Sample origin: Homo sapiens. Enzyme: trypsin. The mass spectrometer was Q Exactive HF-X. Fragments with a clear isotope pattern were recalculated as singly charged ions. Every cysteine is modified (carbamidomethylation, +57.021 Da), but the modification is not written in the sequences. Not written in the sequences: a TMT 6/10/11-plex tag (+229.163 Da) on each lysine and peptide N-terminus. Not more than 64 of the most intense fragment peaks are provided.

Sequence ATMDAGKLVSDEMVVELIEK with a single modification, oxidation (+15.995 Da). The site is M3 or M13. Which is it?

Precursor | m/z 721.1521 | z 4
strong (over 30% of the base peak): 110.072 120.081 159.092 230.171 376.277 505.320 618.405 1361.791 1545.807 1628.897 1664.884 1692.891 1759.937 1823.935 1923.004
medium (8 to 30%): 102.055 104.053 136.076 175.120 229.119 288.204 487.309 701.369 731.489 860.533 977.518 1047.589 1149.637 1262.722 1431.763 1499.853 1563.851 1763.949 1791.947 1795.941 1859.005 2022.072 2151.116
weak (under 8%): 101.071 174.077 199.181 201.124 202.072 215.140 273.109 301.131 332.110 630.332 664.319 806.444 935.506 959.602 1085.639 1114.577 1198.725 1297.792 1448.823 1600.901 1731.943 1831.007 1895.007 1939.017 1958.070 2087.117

The signal assigned to b7 at 1149.637, b9 at 1361.791 and b12 at 1692.891 is compatible with M3 and not with M13. M3 is the site: ATM(ox)DAGKLVSDEMVVELIEK.

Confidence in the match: firm, 99%
Labelled peaks:
y1 376.277
y2 505.320
y3 618.405
y4 731.489
y5 860.533
y6 959.602
b4 664.319
b7 1149.637
b8 1262.722
b9 1361.791
b10 1448.823
b11 1563.851
b12 1692.891
b13 1823.935
b14 1923.004
b15 2022.072
b16 2151.116
y2-H2O 487.309
b7-CH4SO 1085.639
b8-CH4SO 1198.725
b9-CH4SO 1297.792
b11-CH4SO 1499.853
b12-CH4SO 1628.897
b13-CH4SO 1759.937
b14-CH4SO 1859.005
b15-CH4SO 1958.070
b16-CH4SO 2087.117
a13 1795.941
a14 1895.007
int(VE-CO) 201.124
int(VE) 229.119
int(SDE) 332.110
imm E 102.055
imm M 104.053
intact tag 230.171